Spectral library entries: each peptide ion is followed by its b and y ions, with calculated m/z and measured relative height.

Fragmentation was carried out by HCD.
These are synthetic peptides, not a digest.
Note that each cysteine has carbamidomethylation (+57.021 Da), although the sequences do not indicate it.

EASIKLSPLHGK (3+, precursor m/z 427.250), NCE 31
147.113=7 (y1)
171.100=12 (y3^2)
201.087=5 (b2)
204.134=34 (y2)
276.169=52 (y5^2)
288.119=2 (b3)
319.685=11 (y6^2)
341.193=100 (y3)
440.274=40 (y8^2)
454.277=32 (y4)
496.816=5 (y9^2)
540.332=21 (y10^2)
551.330=97 (y5)
567.319=7 (b11^2)
575.851=9 (y11^2)
638.362=45 (y6)
642.382=2 (b6)
729.414=2 (b7)
751.446=34 (y7)
879.541=12 (y8)

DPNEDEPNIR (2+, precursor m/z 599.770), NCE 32
175.119=15 (y1)
213.087=20 (b2)
288.203=5 (y2)
327.130=12 (b3)
402.246=6 (y3)
456.173=17 (b4)
493.731=2 (y8^2)
499.299=100 (y4)
542.257=31 (y9^2)
571.199=6 (b5)
628.341=54 (y5)
700.242=5 (b6)
743.368=72 (y6)
872.411=49 (y7)
986.454=47 (y8)
1083.506=1 (y9)

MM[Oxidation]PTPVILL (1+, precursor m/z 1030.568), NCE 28
279.083=35 (b2)
358.270=8 (y3)
376.136=7 (b3)
477.184=40 (b4)
554.391=100 (y5)
574.236=3 (b5)
673.305=51 (b6)
752.492=71 (y7)
786.389=68 (b7)
899.473=36 (b8)

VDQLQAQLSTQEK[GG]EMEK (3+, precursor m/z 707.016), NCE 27
147.113=53 (y1)
215.103=49 (b2)
276.155=21 (y2)
343.161=100 (b3)
407.196=26 (y3)
456.245=29 (b4)
536.238=17 (y4)
668.824=23 (y10^2)
768.372=51 (y12^2)
778.376=46 (y5)
832.401=44 (y13^2)
888.943=50 (y14^2)
907.419=47 (y6)
1010.486=63 (y16^2)
1035.478=28 (y7)
1136.525=38 (y8)
1223.557=93 (y9)
1336.641=41 (y10)
1464.700=17 (y11)

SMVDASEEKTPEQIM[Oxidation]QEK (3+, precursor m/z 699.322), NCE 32
147.113=32 (y1)
219.080=100 (b2)
276.155=5 (y2)
318.148=12 (b3)
404.214=7 (y3)
433.175=9 (b4)
504.212=4 (b5)
509.747=19 (y8^2)
551.249=17 (y4)
624.319=13 (y10^2)
664.333=14 (y5)
688.840=10 (y11^2)
792.392=12 (y6)
796.877=28 (y13^2)
832.396=42 (y14^2)
889.909=55 (y15^2)
921.435=8 (y7)
939.443=48 (y16^2)
1018.487=74 (y8)
1119.535=33 (y9)

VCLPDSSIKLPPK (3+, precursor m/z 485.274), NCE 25
147.113=3 (y1)
244.166=4 (y2)
260.106=39 (b2)
341.218=17 (y3)
373.190=8 (b3)
435.276=9 (y8^2)
454.302=3 (y4)
492.790=3 (y9^2)
541.316=100 (y10^2)
557.302=4 (b10^2)
582.397=3 (y5)
585.270=1 (b5)
597.858=98 (y11^2)
677.874=37 (y12^2)
695.481=2 (y6)
782.513=1 (y7)
869.545=3 (y8)
984.572=4 (y9)
1081.625=13 (y10)

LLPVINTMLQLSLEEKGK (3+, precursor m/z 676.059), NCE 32
147.113=10 (y1)
204.134=16 (y2)
227.175=52 (b2)
324.228=18 (b3)
332.229=19 (y3)
352.203=4 (y6^2)
395.719=8 (y7^2)
423.297=3 (b4)
452.261=10 (y8^2)
461.272=21 (y4)
516.290=2 (y9^2)
572.832=8 (y10^2)
590.314=32 (y5)
688.876=11 (y12^2)
703.398=30 (y6)
745.898=25 (y13^2)
790.430=86 (y7)
802.440=83 (y14^2)
900.500=100 (y16^2)
903.515=51 (y8)
957.042=4 (y17^2)
1031.573=27 (y9)
1144.657=23 (y10)
1275.698=12 (y11)
1376.745=9 (y12)
1490.788=16 (y13)
1603.872=6 (y14)

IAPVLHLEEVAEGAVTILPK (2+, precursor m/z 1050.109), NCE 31
147.113=10 (y1)
244.166=100 (y2)
357.250=39 (y3)
381.250=19 (b4)
494.334=16 (b5)
571.381=8 (y5)
631.393=28 (b6)
679.869=30 (b13^2)
715.388=33 (b14^2)
744.477=28 (b7)
798.508=8 (y8)
803.446=20 (y15^2)
815.446=7 (b16^2)
873.519=10 (b8)
927.551=6 (y9)
958.049=42 (y18^2)
998.588=11 (y10)
1002.562=10 (b9)
1097.656=6 (y11)
1101.630=22 (b10)
1172.667=8 (b11)
1226.699=7 (y12)
1355.742=8 (y13)
1429.769=7 (b14)
1468.826=10 (y14)

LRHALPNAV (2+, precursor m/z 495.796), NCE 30
118.086=7 (y1)
189.123=7 (y2)
270.192=3 (b2)
296.190=6 (b5^2)
344.716=6 (b6^2)
400.219=29 (y4)
401.738=41 (b7^2)
407.251=2 (b3)
437.256=30 (b8^2)
478.288=12 (b4)
513.303=3 (y5)
591.373=100 (b5)
802.468=16 (b7)
873.505=5 (b8)

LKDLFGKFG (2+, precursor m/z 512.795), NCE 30
223.108=43 (y2)
242.186=42 (b2)
351.203=17 (y3)
357.213=31 (b3)
401.745=3 (b7^2)
408.224=37 (y4)
456.253=74 (y8^2)
470.297=11 (b4)
475.279=15 (b8^2)
555.293=40 (y5)
617.366=9 (b5)
668.377=23 (y6)
674.387=4 (b6)
783.404=100 (y7)
802.482=20 (b7)
911.499=11 (y8)

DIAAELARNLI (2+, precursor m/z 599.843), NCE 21
132.102=17 (y1)
229.118=58 (b2)
245.186=13 (y2)
300.155=58 (b3)
359.229=8 (y3)
371.193=38 (b4)
414.751=2 (y7^2)
420.732=9 (b8^2)
450.269=3 (y8^2)
477.754=100 (b9^2)
485.788=27 (y9^2)
500.235=35 (b5)
515.330=32 (y4)
534.296=75 (b10^2)
586.367=54 (y5)
613.319=24 (b6)
684.356=14 (b7)
699.451=44 (y6)
828.494=49 (y7)
840.457=24 (b8)
899.531=41 (y8)
954.500=80 (b9)
970.568=54 (y9)
1067.584=25 (b10)

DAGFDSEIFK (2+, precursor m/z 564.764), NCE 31
147.113=13 (y1)
187.071=82 (b2)
244.093=46 (b3)
294.181=40 (y2)
391.161=4 (b4)
407.265=18 (y3)
443.221=6 (y7^2)
506.188=2 (b5)
536.308=6 (y4)
623.340=36 (y5)
738.367=86 (y6)
885.435=26 (y7)
942.457=100 (y8)

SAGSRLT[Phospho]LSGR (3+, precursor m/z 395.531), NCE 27
159.076=77 (b2)
175.119=15 (y1)
216.098=3 (b3)
216.632=4 (y4^2)
232.140=14 (y2)
319.172=100 (y3)
377.168=4 (b7^2)
432.257=87 (y4)
485.247=6 (y8^2)
513.758=8 (y9^2)
549.277=22 (y10^2)
753.329=5 (b7)